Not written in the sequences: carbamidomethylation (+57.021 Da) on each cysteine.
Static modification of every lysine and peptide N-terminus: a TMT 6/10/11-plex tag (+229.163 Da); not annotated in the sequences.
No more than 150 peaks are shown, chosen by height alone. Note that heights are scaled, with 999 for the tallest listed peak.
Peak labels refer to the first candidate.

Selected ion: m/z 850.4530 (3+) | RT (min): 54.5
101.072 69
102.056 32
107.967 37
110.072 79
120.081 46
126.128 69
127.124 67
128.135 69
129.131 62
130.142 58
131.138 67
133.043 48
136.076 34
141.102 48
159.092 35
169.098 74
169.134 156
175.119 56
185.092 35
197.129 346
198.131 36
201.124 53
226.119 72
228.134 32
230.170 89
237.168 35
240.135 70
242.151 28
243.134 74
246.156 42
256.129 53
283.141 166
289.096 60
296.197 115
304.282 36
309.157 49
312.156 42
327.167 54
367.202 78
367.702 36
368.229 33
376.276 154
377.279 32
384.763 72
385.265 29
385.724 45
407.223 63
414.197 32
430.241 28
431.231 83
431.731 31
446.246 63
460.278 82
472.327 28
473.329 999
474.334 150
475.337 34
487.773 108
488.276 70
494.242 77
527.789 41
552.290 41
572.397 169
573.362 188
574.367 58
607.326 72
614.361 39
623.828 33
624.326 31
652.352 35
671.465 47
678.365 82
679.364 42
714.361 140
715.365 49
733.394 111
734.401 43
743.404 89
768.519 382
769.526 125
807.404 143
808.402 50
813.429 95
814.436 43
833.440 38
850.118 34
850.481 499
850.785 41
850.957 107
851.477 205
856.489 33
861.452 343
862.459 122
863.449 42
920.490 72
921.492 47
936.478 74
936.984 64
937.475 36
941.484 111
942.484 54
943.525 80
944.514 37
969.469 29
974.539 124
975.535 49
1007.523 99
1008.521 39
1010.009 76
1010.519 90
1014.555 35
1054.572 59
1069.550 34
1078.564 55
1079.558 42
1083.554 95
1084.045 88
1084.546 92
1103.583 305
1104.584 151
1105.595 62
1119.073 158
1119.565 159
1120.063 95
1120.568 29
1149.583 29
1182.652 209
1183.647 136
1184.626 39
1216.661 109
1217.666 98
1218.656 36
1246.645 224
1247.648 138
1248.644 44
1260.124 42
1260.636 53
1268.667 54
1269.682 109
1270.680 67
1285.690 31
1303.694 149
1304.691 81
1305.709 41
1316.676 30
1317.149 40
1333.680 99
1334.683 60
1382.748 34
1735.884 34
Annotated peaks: y1 (175.119); y2 (246.156); y4 (494.242); y5 (607.326); y6 (678.365); y7 (807.404); y8 (920.490); y9 (1007.523); y10 (1078.564); y11 (1149.583); y12 (1246.645); y12^2 (623.828); y13 (1333.680); b2 (460.278); b3 (573.362); b4 (733.394); b5 (861.452); b6 (974.539); b7 (1103.583); b8 (1216.661); b9 (1303.694); y4-CH4SO (430.241); y6-CH4SO (614.361); y7-CH4SO (743.404); y8-CH4SO (856.489); y9-CH4SO (943.525); y10-CH4SO (1014.555); y12-CH4SO (1182.652); y13-CH4SO (1269.682); b9-H2O (1285.690); b10-H2O (1382.748); internal-PAA (240.135); internal-SPA (256.129); internal-SPAA (327.167); imm Q (101.072); imm E (102.056); imm C(cam) (133.043); tag ion (230.170); tag reporter (126.128); tag reporter (127.124); tag reporter (128.135); tag reporter (129.131); tag reporter (130.142); tag reporter (131.138); b3+i (574.367); y12^2+i (624.326); y6+i (679.364); b4+i (734.401); y7+i (808.402); b5+i (862.459); y8+i (921.492); b6+i (975.535); y9+i (1008.521); b7+i (1104.584); b7+2i (1105.595); y12-CH4SO+i (1183.647); b8+i (1217.666); y12+i (1247.648); y12+2i (1248.644); y13-CH4SO+i (1270.680); b9+i (1304.691); y13+i (1334.683)
Call: VMICQLEISPAASLEALTM[+15.9949]AR
ID confidence: 99%
Chemical formula: C106[13C]4H190N27[15N]O34S3; Calculated mass: 2548.3266 Da; Intensity explained: 41%; Measured neutral mass: 2548.337 Da; Order taken from the database: V1-M2, T18-M19

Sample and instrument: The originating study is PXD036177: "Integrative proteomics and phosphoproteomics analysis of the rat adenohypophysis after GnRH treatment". In terms of species, the sample is from Rattus norvegicus. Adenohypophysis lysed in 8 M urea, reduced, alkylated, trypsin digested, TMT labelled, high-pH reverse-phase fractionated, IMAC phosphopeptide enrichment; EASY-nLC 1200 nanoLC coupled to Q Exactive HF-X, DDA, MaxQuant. Conditions of this sample: material: adenohypophysis; multiplexed conditions: negative control and GnRH (gonadorelin) treated. The protein sample was treated with trypsin for digestion. MS2 fragmentation method: HCD.